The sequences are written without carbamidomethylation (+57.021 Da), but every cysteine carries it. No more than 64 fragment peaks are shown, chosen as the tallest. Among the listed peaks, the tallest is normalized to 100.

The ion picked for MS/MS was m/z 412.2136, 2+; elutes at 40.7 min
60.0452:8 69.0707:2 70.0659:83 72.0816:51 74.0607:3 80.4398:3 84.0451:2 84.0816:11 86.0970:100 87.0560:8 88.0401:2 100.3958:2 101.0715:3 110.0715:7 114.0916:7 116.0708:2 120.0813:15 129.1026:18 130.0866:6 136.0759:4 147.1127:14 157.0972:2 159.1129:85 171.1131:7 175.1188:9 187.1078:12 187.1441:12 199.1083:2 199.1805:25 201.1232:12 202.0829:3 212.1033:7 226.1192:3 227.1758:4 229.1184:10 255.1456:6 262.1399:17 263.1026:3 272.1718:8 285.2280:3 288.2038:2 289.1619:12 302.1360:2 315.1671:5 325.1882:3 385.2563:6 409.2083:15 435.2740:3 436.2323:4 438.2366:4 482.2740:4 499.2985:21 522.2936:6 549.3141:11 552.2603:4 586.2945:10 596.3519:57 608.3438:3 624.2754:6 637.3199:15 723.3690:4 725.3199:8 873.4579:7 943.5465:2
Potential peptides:
* SVDLFDK - 99%
Monoisotopic mass: 822.4123 Da
Bond coverage: 5 of 6
Measured neutral mass: 822.413 Da
Annotated peaks: L/I immonium (86.0970), a2 (159.1129), V immonium (72.0816), y1-H2O (129.1026), y2 (262.1399), F immonium (120.0813), y3 (409.2083), y5 (637.3199), y1 (147.1127), int(DL-CO) (201.1232), b2 (187.1078), K-NH3 immonium (84.0816), int(DL) (229.1184), a1 (60.0452), y4 (522.2936), y1-NH3 (130.0866), int(FD) (263.1026), b3 (302.1360), D immonium (88.0401)

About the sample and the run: The sample derives from Schistosoma mansoni. Sample conditions: material: esophageal fragment; time: adult, 45 days after mouse infection. Peptides were generated by digestion with trypsin.